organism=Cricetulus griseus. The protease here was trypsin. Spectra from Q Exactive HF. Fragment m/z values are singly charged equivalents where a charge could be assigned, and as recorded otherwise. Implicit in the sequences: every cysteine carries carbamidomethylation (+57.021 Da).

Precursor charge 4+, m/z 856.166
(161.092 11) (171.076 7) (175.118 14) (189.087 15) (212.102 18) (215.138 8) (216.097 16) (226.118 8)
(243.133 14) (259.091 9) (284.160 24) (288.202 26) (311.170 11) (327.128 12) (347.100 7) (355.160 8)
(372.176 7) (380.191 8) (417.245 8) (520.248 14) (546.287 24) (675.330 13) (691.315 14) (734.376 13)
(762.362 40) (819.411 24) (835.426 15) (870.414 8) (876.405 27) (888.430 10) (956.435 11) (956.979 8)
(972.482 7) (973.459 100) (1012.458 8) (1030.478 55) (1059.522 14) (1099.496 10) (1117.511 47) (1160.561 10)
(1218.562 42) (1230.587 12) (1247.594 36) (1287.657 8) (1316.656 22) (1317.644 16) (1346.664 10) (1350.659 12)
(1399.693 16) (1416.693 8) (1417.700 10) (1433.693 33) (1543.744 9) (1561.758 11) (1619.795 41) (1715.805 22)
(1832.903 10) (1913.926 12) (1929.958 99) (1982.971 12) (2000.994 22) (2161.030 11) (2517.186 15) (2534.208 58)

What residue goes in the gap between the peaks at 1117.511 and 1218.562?
The gap is 101.051, which matches threonine (T), residue mass 101.048.

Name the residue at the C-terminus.
R (arginine).

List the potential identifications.
TSLEESQLPQEAQHKPTAEVTSGPNSEEEIR (very high)

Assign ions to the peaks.
161.092 a2+, 171.076 b2-H2O+, 175.118 y1+, 189.087 b2+, 212.102 internal PN, 215.138 internal LE-CO, 216.097 internal SQ, 226.118 internal PQ, 243.133 internal LE, 259.091 internal EE, 284.160 b3-H2O+, 288.202 y2+, 355.160 internal PQE, 372.176 internal LEE, 417.245 y3+, 546.287 y4+, 675.330 y5+, 691.315 internal PQEAQH, 762.362 y6+, 870.414 b8-H2O+, 876.405 y7+, 888.430 b8+, 956.435 y8-NH3+, 973.459 y8+, 1030.478 y9+, 1099.496 y10-H2O+, 1117.511 y10+, 1218.562 y11+, 1715.805 y16+, 2517.186 y23-NH3+, 2534.208 y23+

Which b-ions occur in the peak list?
b2 and b8.